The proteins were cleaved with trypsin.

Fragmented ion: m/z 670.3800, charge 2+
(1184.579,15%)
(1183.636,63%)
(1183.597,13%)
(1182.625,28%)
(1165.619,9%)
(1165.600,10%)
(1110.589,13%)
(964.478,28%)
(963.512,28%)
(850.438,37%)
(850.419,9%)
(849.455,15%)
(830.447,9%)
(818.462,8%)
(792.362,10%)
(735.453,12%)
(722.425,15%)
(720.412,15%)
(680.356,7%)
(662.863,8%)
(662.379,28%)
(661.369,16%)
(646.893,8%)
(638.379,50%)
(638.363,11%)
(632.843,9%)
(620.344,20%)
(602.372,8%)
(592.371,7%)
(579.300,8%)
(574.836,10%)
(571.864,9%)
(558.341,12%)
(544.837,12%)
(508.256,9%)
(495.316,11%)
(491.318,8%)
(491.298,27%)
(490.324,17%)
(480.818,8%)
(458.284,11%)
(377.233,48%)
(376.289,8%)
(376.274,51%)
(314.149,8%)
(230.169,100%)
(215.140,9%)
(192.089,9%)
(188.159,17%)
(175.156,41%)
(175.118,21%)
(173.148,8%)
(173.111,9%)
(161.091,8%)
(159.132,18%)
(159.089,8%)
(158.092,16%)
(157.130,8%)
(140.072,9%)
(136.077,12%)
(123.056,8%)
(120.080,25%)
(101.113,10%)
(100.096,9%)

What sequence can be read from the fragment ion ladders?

The neutral mass of the precursor (m/z 670.3800, 2+) is 1338.745 Da.

Beginning at water plus a proton (19.018), read the y ions from the C-terminus:
y1 376.274: +357.256 = K(+229.16)
y2 491.298: +115.024 = D
y3 620.344: +129.046 = E
y5 850.438: +230.094 = tentatively E + T, or M + V, order unknown
y6 963.512: +113.074 = L/I
From the final y ion to the whole peptide (MH+): 376.24 = F with the terminal +229.16

From a start of one proton (1.007), the b ions read from the N-terminal end:
b1 377.233: +376.226 = F with the terminal +229.16
b2 490.324: +113.091 = L/I
b4 720.412: +230.088 = tentatively E + T, order unknown
b5 849.455: +129.043 = E
b6 964.478: +115.023 = D
Mass difference, last b ion to MH+ minus H2O: 357.26 = K(+229.16)

Together the steps give (+229.16)-FL(230.088 Da)EDK(+229.16), with each open stretch written as its mass. Mass does not tell L from I, so L stands for either.

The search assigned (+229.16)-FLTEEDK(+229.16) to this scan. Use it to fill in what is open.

230.088: TE, 230.090 by calculation
Total: 1338.744 Da calculated, 1338.745 Da from the precursor.

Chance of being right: 95%
Peaks accounted for: {"immonium F": 120.080, "whole tag": 230.169, "y1": 376.274, "b1": 377.233, "b2": 490.324, "y2": 491.298, "y3": 620.344, "p-H2O^2": 661.369, "b4": 720.412, "b5": 849.455, "y5": 850.438, "y6": 963.512, "b6": 964.478}